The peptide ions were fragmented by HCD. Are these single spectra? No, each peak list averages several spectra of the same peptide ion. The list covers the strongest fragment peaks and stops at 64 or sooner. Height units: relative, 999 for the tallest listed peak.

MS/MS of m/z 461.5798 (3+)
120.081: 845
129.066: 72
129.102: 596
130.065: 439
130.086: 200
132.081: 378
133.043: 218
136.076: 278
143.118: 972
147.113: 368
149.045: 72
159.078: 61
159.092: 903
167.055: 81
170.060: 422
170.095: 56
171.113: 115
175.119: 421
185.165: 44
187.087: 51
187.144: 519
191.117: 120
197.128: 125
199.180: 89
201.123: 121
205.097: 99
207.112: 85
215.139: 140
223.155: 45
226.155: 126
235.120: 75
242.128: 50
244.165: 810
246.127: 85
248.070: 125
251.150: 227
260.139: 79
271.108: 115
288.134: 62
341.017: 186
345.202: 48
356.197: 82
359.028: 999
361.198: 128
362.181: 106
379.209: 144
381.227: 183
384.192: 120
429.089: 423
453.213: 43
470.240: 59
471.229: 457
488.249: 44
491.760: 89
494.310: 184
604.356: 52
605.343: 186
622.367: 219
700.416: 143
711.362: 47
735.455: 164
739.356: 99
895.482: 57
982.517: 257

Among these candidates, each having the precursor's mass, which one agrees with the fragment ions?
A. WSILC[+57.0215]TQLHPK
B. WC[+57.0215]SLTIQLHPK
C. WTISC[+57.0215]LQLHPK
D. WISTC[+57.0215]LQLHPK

The answer is WTISC[+57.0215]LQLHPK, option C. b and y ion matches: 6 for A, 7 for B, 12 for C and 9 for D.

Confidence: near certain, 99%
Assignments:
147.113: y1 +K
244.165: y2 +P
381.227: y3 +H
191.117: y3^2
494.310: y4 +L
622.367: y5 +Q
735.455: y6 +L
895.482: y7 +C[+57.0215]
982.517: y8 +S
491.760: y8^2
288.134: b2 +WT
488.249: b4 +IS
129.102: y1-H2O
130.086: y1-NH3
226.155: y2-H2O
605.343: y5-NH3
470.240: b4-H2O
260.139: a2
379.209: int(QLH)
133.043: immonium C(cam)
159.092: immonium W